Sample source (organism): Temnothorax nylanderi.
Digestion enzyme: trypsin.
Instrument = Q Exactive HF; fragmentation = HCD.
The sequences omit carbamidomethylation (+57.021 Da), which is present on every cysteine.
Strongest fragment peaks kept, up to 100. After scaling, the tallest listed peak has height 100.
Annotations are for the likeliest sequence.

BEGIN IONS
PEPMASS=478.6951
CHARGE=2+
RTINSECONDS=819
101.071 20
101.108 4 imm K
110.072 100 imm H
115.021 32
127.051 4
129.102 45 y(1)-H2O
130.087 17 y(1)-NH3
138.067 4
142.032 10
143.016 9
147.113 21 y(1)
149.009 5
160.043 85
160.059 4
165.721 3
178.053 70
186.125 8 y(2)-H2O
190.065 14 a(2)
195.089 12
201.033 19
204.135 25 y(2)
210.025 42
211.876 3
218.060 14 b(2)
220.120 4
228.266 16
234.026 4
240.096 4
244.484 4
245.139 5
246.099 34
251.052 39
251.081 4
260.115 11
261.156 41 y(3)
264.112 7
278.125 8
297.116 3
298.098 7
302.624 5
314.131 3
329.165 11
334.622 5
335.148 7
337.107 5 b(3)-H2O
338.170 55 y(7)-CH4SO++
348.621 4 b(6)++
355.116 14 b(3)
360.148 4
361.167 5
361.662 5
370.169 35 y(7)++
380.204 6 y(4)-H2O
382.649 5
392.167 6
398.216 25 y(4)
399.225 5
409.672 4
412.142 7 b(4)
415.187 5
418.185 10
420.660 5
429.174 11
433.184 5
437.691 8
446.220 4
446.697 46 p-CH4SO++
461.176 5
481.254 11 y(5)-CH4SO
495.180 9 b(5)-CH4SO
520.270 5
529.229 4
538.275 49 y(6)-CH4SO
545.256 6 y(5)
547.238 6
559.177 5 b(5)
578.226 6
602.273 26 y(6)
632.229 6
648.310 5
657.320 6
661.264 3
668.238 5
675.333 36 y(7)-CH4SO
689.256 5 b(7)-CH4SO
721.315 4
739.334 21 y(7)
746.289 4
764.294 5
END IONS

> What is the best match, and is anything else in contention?
- GCHGM(+15.99)HGGK, 0.99

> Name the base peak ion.
That's imm H at m/z 110.072, in other words the immonium ion of histidine.